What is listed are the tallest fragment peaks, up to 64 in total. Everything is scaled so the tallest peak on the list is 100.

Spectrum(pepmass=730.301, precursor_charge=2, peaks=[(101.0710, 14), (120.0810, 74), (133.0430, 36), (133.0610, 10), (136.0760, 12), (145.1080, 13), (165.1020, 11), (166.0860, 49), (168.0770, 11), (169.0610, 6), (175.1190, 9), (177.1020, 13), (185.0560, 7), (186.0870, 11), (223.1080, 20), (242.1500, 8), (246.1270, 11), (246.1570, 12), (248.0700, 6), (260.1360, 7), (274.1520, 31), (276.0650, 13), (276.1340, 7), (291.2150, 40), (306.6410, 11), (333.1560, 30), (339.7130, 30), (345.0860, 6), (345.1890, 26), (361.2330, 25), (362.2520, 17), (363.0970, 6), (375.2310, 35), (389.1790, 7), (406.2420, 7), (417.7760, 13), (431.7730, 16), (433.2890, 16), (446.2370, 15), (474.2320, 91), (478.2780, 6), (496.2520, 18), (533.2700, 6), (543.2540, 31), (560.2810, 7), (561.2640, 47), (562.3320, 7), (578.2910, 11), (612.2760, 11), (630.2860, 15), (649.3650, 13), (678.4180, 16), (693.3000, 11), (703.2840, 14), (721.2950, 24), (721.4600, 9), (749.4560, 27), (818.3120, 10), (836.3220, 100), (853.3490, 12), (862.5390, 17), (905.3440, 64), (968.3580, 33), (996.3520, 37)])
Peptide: (itraq4)-EAESC(cam)DC(cam)LQGF
Confidence: 99%
Calculated monoisotopic mass: 1458.5877 Da; Explained intensity: 58%; Bond coverage: 9 of 10; Observed mass: 1458.587 Da; Order taken from the database: L8-Q9
Peak identities:
Imm-Q: 101.0710
Imm-F: 120.0810
Imm-C(cam): 133.0430
tag ion: 145.1080
y1: 166.0860
internal QG: 186.0870
y2: 223.1080
internal LQ: 242.1500
a1: 246.1570
internal SC(cam): 248.0700
b1: 274.1520
internal C(cam)D: 276.0650
y3-H2O: 333.1560
internal SC(cam)D-H2O: 345.0860
b2: 345.1890
internal SC(cam)D: 363.0970
a3: 446.2370
b3: 474.2320
a4: 533.2700
b4-H2O: 543.2540
b4: 561.2640
a5: 693.3000
b5-H2O: 703.2840
b5: 721.2950
b6-H2O: 818.3120
b6: 836.3220
y8-H2O: 968.3580
b7: 996.3520

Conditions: Sampled organism(s): Mus musculus. Experimental condition: material: sperm; itraq mix: Cmtm4 knockout and wild type. Enzyme: trypsin. Data acquired on Q Exactive.